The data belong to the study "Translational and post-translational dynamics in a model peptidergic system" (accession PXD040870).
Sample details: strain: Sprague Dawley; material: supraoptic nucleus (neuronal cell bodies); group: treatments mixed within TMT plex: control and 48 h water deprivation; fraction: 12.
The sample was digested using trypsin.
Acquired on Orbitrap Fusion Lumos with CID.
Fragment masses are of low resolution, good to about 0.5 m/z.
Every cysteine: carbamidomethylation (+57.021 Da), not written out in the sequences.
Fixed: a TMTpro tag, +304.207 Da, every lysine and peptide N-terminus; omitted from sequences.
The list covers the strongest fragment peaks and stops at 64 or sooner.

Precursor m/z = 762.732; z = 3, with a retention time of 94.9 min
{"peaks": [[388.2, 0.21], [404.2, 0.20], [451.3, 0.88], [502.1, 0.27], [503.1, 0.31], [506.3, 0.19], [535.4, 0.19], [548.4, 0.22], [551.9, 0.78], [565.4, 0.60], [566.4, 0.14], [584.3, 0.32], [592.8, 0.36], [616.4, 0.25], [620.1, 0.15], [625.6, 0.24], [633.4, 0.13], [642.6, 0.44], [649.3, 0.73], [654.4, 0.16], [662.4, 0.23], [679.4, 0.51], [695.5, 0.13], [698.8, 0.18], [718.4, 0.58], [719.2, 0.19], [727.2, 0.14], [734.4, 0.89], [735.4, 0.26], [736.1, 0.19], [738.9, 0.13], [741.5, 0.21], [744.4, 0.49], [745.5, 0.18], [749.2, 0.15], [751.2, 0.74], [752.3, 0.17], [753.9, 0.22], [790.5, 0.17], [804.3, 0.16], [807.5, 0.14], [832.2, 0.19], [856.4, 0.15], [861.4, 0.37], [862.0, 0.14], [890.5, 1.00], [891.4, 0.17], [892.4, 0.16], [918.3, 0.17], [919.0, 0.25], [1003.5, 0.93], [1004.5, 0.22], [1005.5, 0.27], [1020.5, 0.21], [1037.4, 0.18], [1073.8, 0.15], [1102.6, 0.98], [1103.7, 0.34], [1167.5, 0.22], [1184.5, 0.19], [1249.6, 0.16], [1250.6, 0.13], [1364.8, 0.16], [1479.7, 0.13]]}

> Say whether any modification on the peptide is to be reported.
Yes. Modification(s): oxidation on M8.

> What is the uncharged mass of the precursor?
Using (m/z − 1.00728) × 3, the mass is 2285.174 Da.

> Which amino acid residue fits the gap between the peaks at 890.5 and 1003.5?
A residue mass of 113.1, that of leucine or isoleucine (L/I), matches the observed gap of 113.0.

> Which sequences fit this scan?
LEDDILVM[Oxidation]DDQNNK
Estimated confidence: firm
Lower-ranked matches: none found

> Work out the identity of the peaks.
y(1) 451.3, y(2) 565.4, y(3) 679.4, y(4) 807.5, y(4)^2+ 404.2, y(6) 1037.4, y(7) 1184.5, y(7)^2+ 592.8, y(8)^2+ 642.6, y(9)^2+ 698.8, b(3) 662.4, b(5) 890.5, b(6) 1003.5, b(7) 1102.6, b(7)^2+ 551.9, b(8) 1249.6, b(8)^2+ 625.6, b(9) 1364.8, b(10) 1479.7, b(12)^2+ 861.4, y(2)-17 548.4, y(4)-17 790.5, y(6)-17 1020.5, y(7)-17 1167.5, y(8)-18^2+ 633.4, b(8)-18^2+ 616.4, y(2) M+1 566.4, b(5) M+1 891.4, b(6) M+1 1004.5, b(7) M+1 1103.7, b(8) M+1 1250.6